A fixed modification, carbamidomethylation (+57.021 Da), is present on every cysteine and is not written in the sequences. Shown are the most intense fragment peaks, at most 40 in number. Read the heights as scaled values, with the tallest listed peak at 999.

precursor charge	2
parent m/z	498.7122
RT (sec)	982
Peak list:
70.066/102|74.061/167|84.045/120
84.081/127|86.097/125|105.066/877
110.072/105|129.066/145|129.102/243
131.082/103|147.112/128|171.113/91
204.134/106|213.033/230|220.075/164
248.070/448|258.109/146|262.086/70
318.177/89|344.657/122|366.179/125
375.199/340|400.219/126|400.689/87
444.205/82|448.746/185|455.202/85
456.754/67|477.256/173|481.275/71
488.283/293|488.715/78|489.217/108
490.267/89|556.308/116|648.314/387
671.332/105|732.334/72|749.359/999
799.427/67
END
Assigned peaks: y(1) +K at 147.112, y(2) +G at 204.134, y(3) +N at 318.177, y(4) +G at 375.199, y(5) +L at 488.283, y(6) +C at 648.314, y(7) +T at 749.359, y(8)++ +C at 455.202, b(2) +SC at 248.070, y(1)-H2O at 129.102, y(7)-NH3 at 732.334, y(7)-H2O++ at 366.179, a(2) at 220.075, internal LG at 171.113, internal CT at 262.086, Imm-T at 74.061, Imm-K-NH3 at 84.081, Imm-L/I at 86.097
First choice: SCTCLGNGK
Certainty: 99%
PTMs: only the fixed ones
Molecular formula: C37H65N13O15S2
Calculated mass: 995.4165 Da
Error: -6.6 ppm
Bond coverage: 8 of 8
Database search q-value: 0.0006
Source protein: Fibronectin (FN1, P02751)
Taxon: Homo sapiens
Termini: one end was not made by the enzyme
Stretches of unproven order: none

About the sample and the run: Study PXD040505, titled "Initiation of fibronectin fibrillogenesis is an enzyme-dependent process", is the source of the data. The sample was prepared from Homo sapiens. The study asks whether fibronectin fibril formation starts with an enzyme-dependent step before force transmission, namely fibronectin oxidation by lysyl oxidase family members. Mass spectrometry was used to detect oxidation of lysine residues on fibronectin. Proteins reduced with DTT, alkylated with iodoacetamide, trypsin digested in solution or in gel; C18 desalting; reverse-phase nanoLC on a Reprosil capillary; Q Exactive Plus or HF, positive mode, top 10 or top 18 HCD; MaxQuant or Andromeda search with lysine oxidation as a variable modification. The digesting enzyme was trypsin. Spectra were acquired by HCD fragmentation.